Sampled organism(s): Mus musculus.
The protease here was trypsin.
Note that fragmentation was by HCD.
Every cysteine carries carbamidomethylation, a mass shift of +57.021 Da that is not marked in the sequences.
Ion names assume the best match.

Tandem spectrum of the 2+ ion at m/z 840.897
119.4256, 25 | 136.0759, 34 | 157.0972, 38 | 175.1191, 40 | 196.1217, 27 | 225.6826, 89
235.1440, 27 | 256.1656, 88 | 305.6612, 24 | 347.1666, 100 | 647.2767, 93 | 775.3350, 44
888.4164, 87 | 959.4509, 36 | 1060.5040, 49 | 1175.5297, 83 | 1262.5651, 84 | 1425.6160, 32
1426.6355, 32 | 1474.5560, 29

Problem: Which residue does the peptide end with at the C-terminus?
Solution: That is arginine (R).

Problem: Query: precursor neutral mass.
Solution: By the relation M = (m/z − 1.00728) × 2, M is 1679.779 Da.

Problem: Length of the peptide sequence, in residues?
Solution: It contains 16 residues.

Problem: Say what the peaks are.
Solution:
y1+ +R 175.1191
y3+ +GD 347.1666
y6+ +GQD 647.2767
y7+ +Q 775.3350
y8+ +L 888.4164
y9+ +A 959.4509
y10+ +T 1060.5040
y11+ +D 1175.5297
y12+ +S 1262.5651
y13+ +Y 1425.6160
b2+ +GV 157.0972
b3+ +V 256.1656
immonium Y 136.0759

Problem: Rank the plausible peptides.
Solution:
1) GVVYSDTALQGQDGDR, 0.99